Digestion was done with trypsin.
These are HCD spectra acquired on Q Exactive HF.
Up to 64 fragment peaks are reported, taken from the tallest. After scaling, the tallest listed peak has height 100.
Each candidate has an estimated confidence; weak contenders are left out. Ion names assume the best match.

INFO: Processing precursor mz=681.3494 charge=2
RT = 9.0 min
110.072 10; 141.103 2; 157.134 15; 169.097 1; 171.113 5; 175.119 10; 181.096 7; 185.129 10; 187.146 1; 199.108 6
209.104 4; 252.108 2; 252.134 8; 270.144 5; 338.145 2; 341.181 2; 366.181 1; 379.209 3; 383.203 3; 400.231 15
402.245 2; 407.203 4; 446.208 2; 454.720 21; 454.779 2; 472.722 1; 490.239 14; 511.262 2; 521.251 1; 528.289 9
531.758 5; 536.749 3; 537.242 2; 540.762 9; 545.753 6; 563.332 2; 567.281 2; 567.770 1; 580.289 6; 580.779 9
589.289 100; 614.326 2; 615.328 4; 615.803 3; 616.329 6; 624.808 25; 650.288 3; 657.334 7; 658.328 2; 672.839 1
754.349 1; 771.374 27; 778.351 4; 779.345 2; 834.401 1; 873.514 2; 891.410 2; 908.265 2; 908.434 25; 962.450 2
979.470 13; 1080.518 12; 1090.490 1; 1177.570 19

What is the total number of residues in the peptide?
12 residues in total.

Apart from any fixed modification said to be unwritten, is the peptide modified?
No, there is none to report.

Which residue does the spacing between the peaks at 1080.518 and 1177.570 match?
The gap comes to 97.052. The residue that fits is proline (P), residue mass 97.053.

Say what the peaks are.
175.119 -> y1; 400.231 -> y3; 528.289 -> y4; 657.334 -> y5; 771.374 -> y6; 908.434 -> y7; 454.720 -> y7(2+); 979.470 -> y8; 490.239 -> y8(2+); 1080.518 -> y9; 540.762 -> y9(2+); 1177.570 -> y10; 589.289 -> y10(2+); 624.808 -> y11(2+); 185.129 -> b2; 383.203 -> y3-NH3; 511.262 -> y4-NH3; 754.349 -> y6-NH3; 891.410 -> y7-NH3; 446.208 -> y7-NH3(2+); 531.758 -> y9-H2O(2+); 580.289 -> y10-H2O(2+); 580.779 -> y10-NH3(2+); 615.803 -> y11-H2O(2+); 157.134 -> a2; 672.839 -> parent-NH3(2+); 141.103 -> internal AP-CO; 169.097 -> internal AP; 171.113 -> internal PT-CO; 181.096 -> internal PT-H2O; 199.108 -> internal PT; 209.104 -> internal AH; 252.108 -> internal HN; 252.134 -> internal APT-H2O; 270.144 -> internal APT; 341.181 -> internal APTA; 407.203 -> internal PTAH; 521.251 -> internal PTAHN; 650.288 -> internal PTAHNE; 110.072 -> immonium H

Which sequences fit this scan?
IAPTAHNEQPQR (confidence 99%)

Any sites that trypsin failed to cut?
Zero.

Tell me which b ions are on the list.
b2.

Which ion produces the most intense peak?
That peak, m/z 589.289, is y10(2+): the last 10 residues (PTAHNEQPQR), charge 2+.